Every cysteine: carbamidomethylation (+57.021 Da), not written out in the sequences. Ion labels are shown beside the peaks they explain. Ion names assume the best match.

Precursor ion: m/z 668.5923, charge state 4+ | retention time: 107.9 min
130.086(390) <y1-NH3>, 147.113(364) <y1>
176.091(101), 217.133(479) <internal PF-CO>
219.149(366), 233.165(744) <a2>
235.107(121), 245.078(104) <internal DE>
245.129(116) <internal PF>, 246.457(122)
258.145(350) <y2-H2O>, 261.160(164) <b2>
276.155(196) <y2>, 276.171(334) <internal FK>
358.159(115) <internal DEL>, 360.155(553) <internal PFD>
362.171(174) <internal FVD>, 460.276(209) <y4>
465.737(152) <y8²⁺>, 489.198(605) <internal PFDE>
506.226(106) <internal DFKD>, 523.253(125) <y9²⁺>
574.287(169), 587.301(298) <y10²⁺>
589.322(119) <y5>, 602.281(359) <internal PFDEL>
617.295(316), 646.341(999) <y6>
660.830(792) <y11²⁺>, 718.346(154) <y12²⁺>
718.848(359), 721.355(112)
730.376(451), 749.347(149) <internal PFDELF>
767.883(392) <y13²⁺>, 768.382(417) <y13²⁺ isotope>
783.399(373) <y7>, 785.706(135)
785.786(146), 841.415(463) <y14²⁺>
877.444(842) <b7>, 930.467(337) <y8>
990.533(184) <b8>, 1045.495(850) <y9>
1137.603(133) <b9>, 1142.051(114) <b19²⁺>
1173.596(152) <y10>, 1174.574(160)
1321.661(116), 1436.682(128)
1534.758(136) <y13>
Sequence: LFKPFDELFVDFKDFHGEALEK [0.99]
Modifications: none
Theoretical neutral mass: 2670.3370 Da
Error: +1.2 ppm
Share of listed intensity explained: 82%
Cleavages seen: 16 of 21
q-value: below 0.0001
Organism: Cajanus cajan
Measured neutral mass: 2670.340 Da

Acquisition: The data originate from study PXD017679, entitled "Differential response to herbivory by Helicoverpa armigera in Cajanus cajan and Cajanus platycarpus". Material from Cajanus cajan was analysed. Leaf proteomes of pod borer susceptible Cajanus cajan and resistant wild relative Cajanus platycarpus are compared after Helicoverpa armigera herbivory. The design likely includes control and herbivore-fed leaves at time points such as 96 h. Recorded for this sample: material: leaf. Cleaved with trypsin. Data acquired on Q Exactive HF.